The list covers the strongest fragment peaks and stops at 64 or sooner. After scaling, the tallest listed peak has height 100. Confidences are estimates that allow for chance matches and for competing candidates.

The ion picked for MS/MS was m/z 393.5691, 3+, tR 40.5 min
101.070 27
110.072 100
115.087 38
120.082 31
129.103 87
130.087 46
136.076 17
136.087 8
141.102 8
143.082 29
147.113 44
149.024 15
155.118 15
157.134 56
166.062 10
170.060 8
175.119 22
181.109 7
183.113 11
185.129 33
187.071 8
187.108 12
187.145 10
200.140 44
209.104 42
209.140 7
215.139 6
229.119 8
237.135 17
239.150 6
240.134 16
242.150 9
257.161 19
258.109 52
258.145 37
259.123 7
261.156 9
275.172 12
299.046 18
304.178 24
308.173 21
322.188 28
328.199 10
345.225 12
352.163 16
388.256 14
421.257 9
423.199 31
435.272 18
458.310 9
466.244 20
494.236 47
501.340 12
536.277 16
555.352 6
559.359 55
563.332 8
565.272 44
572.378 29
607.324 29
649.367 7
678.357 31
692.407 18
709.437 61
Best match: IAADVHALLQK (99%)
Monoisotopic mass: 1177.6819 Da | Intensity explained: 55% | Bond coverage: 7 of 10 | Precursor neutral mass: 1177.685 Da | Order not shown by the fragments: I1-A2, A3-V5
Ions assigned: 147.113 = y(1); 275.172 = y(2); 388.256 = y(3); 501.340 = y(4); 572.378 = y(5); 709.437 = y(6); 185.129 = b(2); 607.324 = b(6); 678.357 = b(7); 129.103 = y(1)-H2O; 130.087 = y(1)-NH3; 257.161 = y(2)-H2O; 258.145 = y(2)-NH3; 555.352 = y(5)-NH3; 692.407 = y(6)-NH3; 157.134 = a(2); 258.109 = internal-AAD; 308.173 = internal-VHA; 322.188 = internal-HAL; 352.163 = internal-DVH; 421.257 = internal-VHAL; 423.199 = internal-ADVH; 435.272 = internal-HALL; 101.070 = imm(Q); 110.072 = imm(H)

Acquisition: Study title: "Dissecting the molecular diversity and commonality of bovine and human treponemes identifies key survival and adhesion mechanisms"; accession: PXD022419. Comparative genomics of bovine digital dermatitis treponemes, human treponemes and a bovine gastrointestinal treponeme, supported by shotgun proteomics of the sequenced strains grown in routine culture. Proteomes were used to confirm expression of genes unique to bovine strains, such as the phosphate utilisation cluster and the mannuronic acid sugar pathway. Experimental condition: material: cell pellet. The proteins underwent trypsin digestion. Data acquired on Q Exactive.